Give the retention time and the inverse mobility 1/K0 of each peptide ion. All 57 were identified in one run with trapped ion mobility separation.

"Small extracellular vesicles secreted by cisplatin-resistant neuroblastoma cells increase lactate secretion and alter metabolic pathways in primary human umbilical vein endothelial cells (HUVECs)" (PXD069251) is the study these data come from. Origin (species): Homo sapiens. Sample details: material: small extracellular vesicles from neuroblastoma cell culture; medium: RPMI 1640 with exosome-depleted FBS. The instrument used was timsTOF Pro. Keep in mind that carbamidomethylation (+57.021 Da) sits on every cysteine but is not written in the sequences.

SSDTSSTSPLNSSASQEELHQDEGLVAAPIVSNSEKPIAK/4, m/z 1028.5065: 35.8 min, 1/K0 1.237
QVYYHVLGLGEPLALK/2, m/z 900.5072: 41.5 min, 1/K0 1.141
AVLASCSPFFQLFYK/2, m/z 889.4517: 54.9 min, 1/K0 1.111
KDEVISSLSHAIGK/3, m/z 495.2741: 25.3 min, 1/K0 0.817
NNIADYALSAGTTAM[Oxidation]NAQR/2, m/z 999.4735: 31.6 min, 1/K0 1.151
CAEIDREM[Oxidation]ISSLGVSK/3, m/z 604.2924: 23.8 min, 1/K0 0.846
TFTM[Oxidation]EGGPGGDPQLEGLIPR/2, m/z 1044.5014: 40.9 min, 1/K0 1.168
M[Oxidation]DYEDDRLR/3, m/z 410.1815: 12.5 min, 1/K0 0.734
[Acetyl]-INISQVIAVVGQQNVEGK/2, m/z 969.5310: 53.7 min, 1/K0 1.231
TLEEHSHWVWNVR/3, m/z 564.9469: 25.8 min, 1/K0 0.843
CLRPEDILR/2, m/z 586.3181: 26.3 min, 1/K0 0.952
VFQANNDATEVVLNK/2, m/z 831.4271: 28.0 min, 1/K0 1.051
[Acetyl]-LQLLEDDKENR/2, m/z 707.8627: 29.1 min, 1/K0 1.005
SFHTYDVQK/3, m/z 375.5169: 12.4 min, 1/K0 0.709
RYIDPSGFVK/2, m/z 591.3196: 24.1 min, 1/K0 0.909
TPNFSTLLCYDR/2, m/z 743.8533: 40.9 min, 1/K0 1.001
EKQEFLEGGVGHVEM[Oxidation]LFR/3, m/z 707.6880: 37.7 min, 1/K0 1.005
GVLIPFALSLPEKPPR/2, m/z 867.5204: 47.6 min, 1/K0 1.163
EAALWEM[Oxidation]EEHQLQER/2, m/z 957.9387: 30.0 min, 1/K0 1.179
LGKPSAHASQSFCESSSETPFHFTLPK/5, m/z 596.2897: 31.8 min, 1/K0 0.939
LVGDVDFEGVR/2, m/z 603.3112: 31.9 min, 1/K0 0.899
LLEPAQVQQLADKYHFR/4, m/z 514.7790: 37.0 min, 1/K0 0.826
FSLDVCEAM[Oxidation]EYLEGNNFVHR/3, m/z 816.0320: 46.1 min, 1/K0 1.006
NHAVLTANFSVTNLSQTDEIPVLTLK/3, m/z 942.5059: 49.8 min, 1/K0 1.023
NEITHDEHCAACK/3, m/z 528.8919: 8.0 min, 1/K0 0.787
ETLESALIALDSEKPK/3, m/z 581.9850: 40.1 min, 1/K0 0.896
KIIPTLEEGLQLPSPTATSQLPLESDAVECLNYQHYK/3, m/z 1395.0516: 48.6 min, 1/K0 1.159
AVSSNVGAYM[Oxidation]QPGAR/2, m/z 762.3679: 15.9 min, 1/K0 0.985
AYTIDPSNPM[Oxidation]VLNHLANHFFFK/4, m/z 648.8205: 45.4 min, 1/K0 0.898
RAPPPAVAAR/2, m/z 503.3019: 9.3 min, 1/K0 0.889
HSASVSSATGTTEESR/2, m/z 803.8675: 9.4 min, 1/K0 1.009
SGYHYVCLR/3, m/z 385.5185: 16.8 min, 1/K0 0.754
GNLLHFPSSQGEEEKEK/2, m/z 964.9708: 20.3 min, 1/K0 1.149
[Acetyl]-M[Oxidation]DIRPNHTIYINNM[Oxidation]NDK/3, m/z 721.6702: 21.8 min, 1/K0 0.880
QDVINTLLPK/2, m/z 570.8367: 37.0 min, 1/K0 0.908
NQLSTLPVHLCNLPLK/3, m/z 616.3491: 39.8 min, 1/K0 0.906
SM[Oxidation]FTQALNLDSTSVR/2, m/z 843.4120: 34.0 min, 1/K0 1.065
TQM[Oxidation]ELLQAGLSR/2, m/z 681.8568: 26.3 min, 1/K0 0.969
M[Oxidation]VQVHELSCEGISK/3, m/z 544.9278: 19.0 min, 1/K0 0.804
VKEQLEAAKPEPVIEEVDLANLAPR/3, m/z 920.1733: 39.7 min, 1/K0 1.045
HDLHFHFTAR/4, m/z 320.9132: 16.0 min, 1/K0 0.677
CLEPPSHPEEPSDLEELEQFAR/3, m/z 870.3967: 41.3 min, 1/K0 0.995
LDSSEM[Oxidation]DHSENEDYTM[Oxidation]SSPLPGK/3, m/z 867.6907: 20.0 min, 1/K0 0.928
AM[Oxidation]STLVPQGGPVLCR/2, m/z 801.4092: 29.4 min, 1/K0 1.035
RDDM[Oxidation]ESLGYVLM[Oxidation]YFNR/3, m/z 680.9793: 46.8 min, 1/K0 0.938
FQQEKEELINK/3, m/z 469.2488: 14.3 min, 1/K0 0.757
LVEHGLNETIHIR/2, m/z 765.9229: 21.1 min, 1/K0 1.073
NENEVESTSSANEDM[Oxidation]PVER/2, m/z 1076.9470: 14.9 min, 1/K0 1.132
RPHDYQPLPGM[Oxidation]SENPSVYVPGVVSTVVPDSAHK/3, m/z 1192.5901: 36.8 min, 1/K0 1.080
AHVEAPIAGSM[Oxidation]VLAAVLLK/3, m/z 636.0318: 47.2 min, 1/K0 0.929
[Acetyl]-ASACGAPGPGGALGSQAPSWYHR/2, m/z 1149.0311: 33.2 min, 1/K0 1.208
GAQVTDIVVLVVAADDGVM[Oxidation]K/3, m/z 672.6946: 54.4 min, 1/K0 0.948
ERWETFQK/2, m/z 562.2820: 15.7 min, 1/K0 0.876
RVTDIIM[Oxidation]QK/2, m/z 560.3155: 15.4 min, 1/K0 0.891
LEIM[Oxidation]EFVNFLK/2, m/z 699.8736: 52.6 min, 1/K0 0.988
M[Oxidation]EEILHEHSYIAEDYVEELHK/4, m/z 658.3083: 31.3 min, 1/K0 0.907
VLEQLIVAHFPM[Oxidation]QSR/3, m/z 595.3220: 37.3 min, 1/K0 0.875